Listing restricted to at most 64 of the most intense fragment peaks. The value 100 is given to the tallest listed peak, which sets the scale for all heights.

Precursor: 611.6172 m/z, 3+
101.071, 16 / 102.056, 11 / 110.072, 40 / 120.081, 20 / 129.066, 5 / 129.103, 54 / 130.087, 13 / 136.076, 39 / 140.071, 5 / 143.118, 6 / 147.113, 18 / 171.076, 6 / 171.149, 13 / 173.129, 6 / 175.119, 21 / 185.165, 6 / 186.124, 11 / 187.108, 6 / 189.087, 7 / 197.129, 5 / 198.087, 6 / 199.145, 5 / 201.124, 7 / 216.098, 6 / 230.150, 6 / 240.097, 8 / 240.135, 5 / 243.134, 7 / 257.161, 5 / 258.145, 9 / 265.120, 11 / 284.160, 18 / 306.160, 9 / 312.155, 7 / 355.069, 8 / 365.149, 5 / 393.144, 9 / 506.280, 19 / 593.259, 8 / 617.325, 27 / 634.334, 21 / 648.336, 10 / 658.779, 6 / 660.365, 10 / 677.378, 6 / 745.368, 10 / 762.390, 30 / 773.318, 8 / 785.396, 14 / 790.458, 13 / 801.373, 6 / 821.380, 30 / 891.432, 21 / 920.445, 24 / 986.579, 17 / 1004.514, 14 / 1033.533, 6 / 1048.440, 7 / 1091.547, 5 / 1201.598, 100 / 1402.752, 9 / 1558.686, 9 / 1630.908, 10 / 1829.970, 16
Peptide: GSEHQAYFQHMLEQK
Confidence: fairly high
Modifications: none | Formula: C80H117N23O25S | Bonds covered: 6 of 14 | Taxon: Trypanosoma brucei
Fragment matches:
m/z 101.071: imm(Q)
m/z 102.056: imm(E)
m/z 110.072: imm(H)
m/z 120.081: imm(F)
m/z 129.103: y1-H2O
m/z 130.087: y1-NH3
m/z 136.076: imm(Y)
m/z 147.113: y1
m/z 257.161: y2-H2O
m/z 258.145: y2-NH3
m/z 393.144: b4-H2O
m/z 593.259: b10²⁺
m/z 648.336: y5
m/z 658.779: b11²⁺
m/z 773.318: b7
m/z 785.396: y6
m/z 1048.440: b9
m/z 1558.686: b13

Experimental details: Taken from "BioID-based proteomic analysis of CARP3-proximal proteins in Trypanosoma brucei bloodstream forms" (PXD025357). The sample was obtained from Trypanosoma brucei. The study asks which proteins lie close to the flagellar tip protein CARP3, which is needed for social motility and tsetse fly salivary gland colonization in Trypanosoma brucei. Recorded for this sample: material: cells; time: bloodstream form. Proteolytic enzyme: trypsin. MS instrument: Q Exactive. Fragments with a clear isotope pattern were recalculated as singly charged ions.